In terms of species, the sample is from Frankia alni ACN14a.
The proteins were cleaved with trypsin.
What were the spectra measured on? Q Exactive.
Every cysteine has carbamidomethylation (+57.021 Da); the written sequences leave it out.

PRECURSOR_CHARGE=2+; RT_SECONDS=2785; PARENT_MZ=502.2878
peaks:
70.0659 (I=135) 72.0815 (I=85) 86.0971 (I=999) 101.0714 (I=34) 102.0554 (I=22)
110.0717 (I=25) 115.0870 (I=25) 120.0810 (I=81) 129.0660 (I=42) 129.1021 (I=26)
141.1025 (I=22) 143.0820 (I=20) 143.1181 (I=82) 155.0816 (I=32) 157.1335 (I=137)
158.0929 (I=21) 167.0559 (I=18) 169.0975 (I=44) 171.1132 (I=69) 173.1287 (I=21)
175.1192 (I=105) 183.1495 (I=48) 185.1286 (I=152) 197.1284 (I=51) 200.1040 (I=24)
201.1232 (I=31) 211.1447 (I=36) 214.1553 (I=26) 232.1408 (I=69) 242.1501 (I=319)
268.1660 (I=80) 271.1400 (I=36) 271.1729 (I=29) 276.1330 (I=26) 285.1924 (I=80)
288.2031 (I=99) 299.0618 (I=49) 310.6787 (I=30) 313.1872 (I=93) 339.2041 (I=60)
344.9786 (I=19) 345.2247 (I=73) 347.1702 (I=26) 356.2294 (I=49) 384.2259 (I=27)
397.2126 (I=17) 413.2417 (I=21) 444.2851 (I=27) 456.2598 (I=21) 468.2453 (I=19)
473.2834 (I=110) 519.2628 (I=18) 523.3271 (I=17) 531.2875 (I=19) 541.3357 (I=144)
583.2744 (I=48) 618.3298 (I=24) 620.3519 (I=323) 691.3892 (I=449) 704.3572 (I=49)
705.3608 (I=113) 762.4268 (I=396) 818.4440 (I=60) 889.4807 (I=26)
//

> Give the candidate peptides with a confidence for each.
#1 AGLAAFQLGR (prob. 0.99)

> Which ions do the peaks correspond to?
* 86.0971 = imm L/I
* 101.0714 = a2
* 115.0870 = internal AA-CO
* 120.0810 = imm F
* 129.0660 = b2
* 143.0820 = internal AA
* 143.1181 = internal GL-CO
* 157.1335 = internal LA-CO
* 158.0929 = y1-NH3
* 171.1132 = internal GL
* 175.1192 = y1
* 185.1286 = internal LA
* 214.1553 = a3
* 232.1408 = y2
* 242.1501 = b3
* 276.1330 = internal FQ
* 285.1924 = a4
* 310.6787 = y5++
* 313.1872 = b4
* 345.2247 = y3
* 347.1702 = internal AFQ
* 356.2294 = a5
* 384.2259 = b5
* 456.2598 = y4-NH3
* 473.2834 = y4
* 531.2875 = b6
* 620.3519 = y5
* 691.3892 = y6
* 762.4268 = y7

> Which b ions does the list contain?
b2, b3, b4, b5 and b6.

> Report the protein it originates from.
Squalene/phytoene dehydrogenase (FRAAL1430, Q0RQT5), residues 147 to 156.